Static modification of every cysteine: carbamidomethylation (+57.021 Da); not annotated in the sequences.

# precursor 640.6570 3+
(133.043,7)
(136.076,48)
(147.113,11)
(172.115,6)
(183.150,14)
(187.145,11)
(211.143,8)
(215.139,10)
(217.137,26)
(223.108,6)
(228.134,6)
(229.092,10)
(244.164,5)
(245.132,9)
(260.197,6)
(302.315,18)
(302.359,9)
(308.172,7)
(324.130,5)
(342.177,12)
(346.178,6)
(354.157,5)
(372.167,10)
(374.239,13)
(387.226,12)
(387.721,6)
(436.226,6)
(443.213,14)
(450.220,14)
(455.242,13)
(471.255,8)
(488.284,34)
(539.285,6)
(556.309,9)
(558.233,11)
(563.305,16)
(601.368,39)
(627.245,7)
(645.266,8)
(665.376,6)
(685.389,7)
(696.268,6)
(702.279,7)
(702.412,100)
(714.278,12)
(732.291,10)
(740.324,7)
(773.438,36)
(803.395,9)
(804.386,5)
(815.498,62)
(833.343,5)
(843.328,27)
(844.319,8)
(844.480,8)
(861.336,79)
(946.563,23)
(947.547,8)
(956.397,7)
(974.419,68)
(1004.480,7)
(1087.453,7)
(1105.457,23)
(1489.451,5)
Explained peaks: y(1) 147.113, internal IT-CO 187.145, internal IT 215.139, internal IM-CO 217.137, internal LN 228.134, internal NN 229.092, internal IM 245.132, y(2) 260.197, internal HAD 324.130, internal LNN 342.177, internal MIT 346.178, b(3)-H2O 354.157, b(3) 372.167, y(3) 374.239, b(4) 443.213, y(4)-NH3 471.255, y(4) 488.284, b(5) 558.233, y(5) 601.368, b(6)-H2O 627.245, b(6) 645.266, y(6)-NH3 685.389, y(6) 702.412, b(7)-H2O 714.278, b(7) 732.291, y(7) 815.498, a(8) 833.343, b(8)-H2O 843.328, b(8) 861.336, b(9)-H2O 956.397, b(9) 974.419, b(10)-H2O 1087.453, b(10) 1105.457
ID: FSHADSSEIMITLNNLK
Probability: 0.99
PTMs: none | Elemental formula: C83H134N22O28S | Error: +1.7 ppm | Share of listed intensity explained: 66% | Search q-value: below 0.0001 | From protein: Gamma giardin (QR46_3560, A0A132NQX6) | Protein positions: 73-89 | Protein's organism: Giardia duodenalis

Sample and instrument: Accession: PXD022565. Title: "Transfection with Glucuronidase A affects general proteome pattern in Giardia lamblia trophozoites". The sample was sourced from Giardia duodenalis assemblage B. Conditions of this sample: strain: WBC6; material: trophozoites; genotype: wild type (untransfected); medium: modified TYI-S-33. The peptides come from proteins digested with trypsin. These are HCD spectra acquired on Q Exactive HF.